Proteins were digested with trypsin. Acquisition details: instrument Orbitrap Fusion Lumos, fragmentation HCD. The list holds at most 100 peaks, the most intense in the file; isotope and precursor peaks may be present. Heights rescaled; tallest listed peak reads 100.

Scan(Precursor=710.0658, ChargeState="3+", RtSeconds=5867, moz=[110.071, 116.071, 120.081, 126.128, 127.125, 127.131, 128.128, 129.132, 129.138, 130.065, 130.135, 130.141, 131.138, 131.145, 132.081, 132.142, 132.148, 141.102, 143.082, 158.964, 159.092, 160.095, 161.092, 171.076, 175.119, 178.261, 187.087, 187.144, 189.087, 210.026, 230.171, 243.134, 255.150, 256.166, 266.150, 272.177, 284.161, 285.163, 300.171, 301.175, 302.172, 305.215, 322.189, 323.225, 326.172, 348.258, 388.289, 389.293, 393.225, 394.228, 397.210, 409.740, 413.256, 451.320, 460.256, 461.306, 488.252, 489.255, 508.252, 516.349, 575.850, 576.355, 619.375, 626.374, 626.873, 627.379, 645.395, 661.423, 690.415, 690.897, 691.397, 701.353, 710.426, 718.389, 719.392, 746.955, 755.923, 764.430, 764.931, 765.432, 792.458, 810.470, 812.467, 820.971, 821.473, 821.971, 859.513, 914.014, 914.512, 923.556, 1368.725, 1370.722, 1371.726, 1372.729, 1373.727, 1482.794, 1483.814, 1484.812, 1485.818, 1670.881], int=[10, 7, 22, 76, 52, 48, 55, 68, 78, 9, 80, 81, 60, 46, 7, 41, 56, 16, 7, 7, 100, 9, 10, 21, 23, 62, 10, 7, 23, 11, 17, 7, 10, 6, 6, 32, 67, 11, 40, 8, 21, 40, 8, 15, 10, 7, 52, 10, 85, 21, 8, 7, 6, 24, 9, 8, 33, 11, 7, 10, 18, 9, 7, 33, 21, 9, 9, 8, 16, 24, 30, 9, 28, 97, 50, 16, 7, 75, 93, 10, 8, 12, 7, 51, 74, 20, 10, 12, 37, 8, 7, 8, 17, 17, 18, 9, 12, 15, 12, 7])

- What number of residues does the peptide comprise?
  The peptide is 15 residues long.

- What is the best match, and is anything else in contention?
  STLWLFETK(+304.21)PLDAFR
Estimated confidence: 99%

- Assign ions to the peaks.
  Imm-F 120.08, tag reporter 126.13, tag reporter 127.13, tag reporter 127.13, tag reporter 128.13, tag reporter 129.13, tag reporter 129.14, tag reporter 130.14, tag reporter 130.14, tag reporter 131.14, tag reporter 131.15, tag reporter 132.14, tag reporter 132.15, Imm-W 159.09, Imm-W isotope 160.10, a2 161.09, b2-H2O 171.08, y1 175.12, b2 189.09, int LW-CO 272.18, b3-H2O 284.16, b3-H2O isotope 285.16, int LW 300.17, int LW isotope 301.18, b3 302.17, cleaved tag 305.22, y2 322.19, int PLD 326.17, y3 393.23, y3 isotope 394.23, int PLDA 397.21, int LWL 413.26, a4 460.26, b4 488.25, b4 isotope 489.26, y4 508.25, y7++ 575.85, y7++ isotope 576.36, y8++ 626.37, y8++ isotope 626.87, y8++ 2nd isotope 627.38, y9++ 690.90, y9++ isotope 691.40, y6 718.39, y6 isotope 719.39, y10-NH3++ 755.92, y10++ 764.43, y10++ isotope 764.93, y10++ 2nd isotope 765.43, int FETK(+304.21) 810.47, y11++ 820.97, y11++ isotope 821.47, y11++ 2nd isotope 821.97, y12++ 914.01